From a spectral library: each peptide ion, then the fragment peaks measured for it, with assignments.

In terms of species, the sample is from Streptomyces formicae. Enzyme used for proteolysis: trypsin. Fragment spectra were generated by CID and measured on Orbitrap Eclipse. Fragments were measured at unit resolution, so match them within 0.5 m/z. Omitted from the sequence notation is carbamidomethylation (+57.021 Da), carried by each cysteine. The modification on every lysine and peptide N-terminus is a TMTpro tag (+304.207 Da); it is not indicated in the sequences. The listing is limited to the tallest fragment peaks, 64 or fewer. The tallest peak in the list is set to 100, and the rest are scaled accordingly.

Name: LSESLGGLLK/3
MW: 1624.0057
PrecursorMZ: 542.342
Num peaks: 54
282.8 1
339.3 2
350.3 4
364.4 5
367.9 2
388.3 2
392.8 2
396.5 2 y5^2
405.3 1
408.8 1
418.2 4 b1
421.9 7
428.3 1
446.5 5 b6^2
450.4 8
451.4 81 y1
452.4 9 y1+i
458.3 1
463.3 1
472.4 8
474.9 25 b7^2
484.9 1
485.9 14
498.8 1
505.3 2
517.3 2
517.9 1
520.3 1
522.4 3 b8-H2O^2
522.9 1
523.4 2
524.3 2
530.6 4
531.5 89 b8^2
533.3 5
563.4 1
564.4 42 y2
565.4 7 y2+i
578.8 1
587.9 100 b9^2
588.5 33
634.3 2 b3
644.3 1
677.5 1
703.3 1
727.5 2
734.5 1
834.5 2
842.5 1
891.5 1
948.5 13 b7
949.5 4 b7+i
970.5 1
1061.6 2 b8
Match probability: 99%

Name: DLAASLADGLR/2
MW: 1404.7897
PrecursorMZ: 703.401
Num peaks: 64
345.2 66 y3
346.2 5
358.7 4
420.3 21 b1
509.3 4
533.3 11 b2
558.2 22
559.3 5
563.1 9
600.6 11
600.9 18
604.3 10 b3
610.4 5
669.6 8
673.1 11
673.6 9
675.4 11 b4
677.2 9
681.8 9
685.9 5
690.4 11
690.8 14
694.4 15 precursor-H2O^2
726.5 4
735.3 12
739.7 15
754.3 5
757.8 4
762.4 5 b5
793.3 5
802.3 6 y8
841.3 9
841.9 8
843.9 4
857.5 13 b6-H2O
873.4 8 y9
875.5 6 b6
896.5 5
897.5 5
900.4 6
901.0 5
920.3 13
921.1 6
946.5 8 b7
985.5 6
985.8 5
986.5 36 y10
987.6 7 y10+i
1022.0 9
1022.5 8
1023.0 7
1030.6 7
1061.5 100 b8
1062.5 13 b8+i
1176.6 8
1231.7 7 b10
1244.6 10
1245.7 32
1246.6 15
1247.6 14
1248.6 41
1249.6 29
1250.7 43
1251.7 26
Match probability: 99%

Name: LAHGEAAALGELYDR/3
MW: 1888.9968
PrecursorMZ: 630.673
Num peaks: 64
313.6 5
314.2 3
404.2 8
405.2 13
406.7 11 b5^2
407.2 7
442.2 20 b6^2
442.8 9
451.3 6
453.2 4 y3
477.7 20 b7^2
478.2 18
478.7 3
489.3 5 b2
490.3 3
498.4 5
507.3 10
513.3 44 b8^2
513.9 36
541.2 3
548.7 98
549.3 3 y4-NH3
557.7 20
566.2 4 y4
569.8 18 b9^2
570.4 17
571.0 4
586.3 6
594.5 3
595.3 12 y11-H2O^2
596.1 17
598.4 9 b10^2 or a3
598.8 5
599.4 5
605.0 5
608.3 43 b3-H2O
609.4 9 b3-H2O+i
613.3 22
614.2 16
616.7 3
617.3 11
620.2 3
621.8 12
622.3 100
662.8 3
663.3 6
669.3 3
695.3 6 y5
696.4 3
713.3 4
719.4 4 b12^2
719.9 4
752.3 29 y6
753.3 14 y6+i
754.3 4
858.9 4
859.4 3
865.5 14 y7
866.5 10
867.2 4
936.4 10 y8
937.5 11
1007.5 6
1008.6 5
Match probability: 99%

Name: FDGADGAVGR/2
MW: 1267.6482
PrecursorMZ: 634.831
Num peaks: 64
314.2 2
424.3 4 a1
434.2 4
451.3 2
452.2 9 b1
459.2 100 y5
459.7 3
460.2 7
460.7 2
469.7 3
489.8 3
567.3 62 b2
568.3 3 b2+i
574.4 3 y6
581.3 2
582.4 2
585.9 2
598.7 2
599.5 3
599.9 4
602.9 2
604.1 3
608.3 5
608.7 2
609.1 2
612.6 3
613.3 2
613.9 5
614.4 2
616.7 3
617.2 8
618.3 2
619.4 5
623.1 2
624.1 3
625.8 19 precursor-H2O^2
626.3 4
650.1 2
652.9 2
695.4 3 b4
702.4 66 y8
703.3 6 y8+i
810.4 93 b5
811.3 7 b5+i
817.4 12 y9
867.4 3 b6
938.5 11 b7
964.4 2
1037.5 11 b8
1039.5 6
1094.5 6 b9
1096.5 3
1107.5 5
1108.5 22
1109.0 2
1109.5 8
1110.6 10
1111.5 21
1112.6 24
1113.5 32
1114.5 19
1115.0 2
1115.5 2
1137.5 2
Match probability: 99%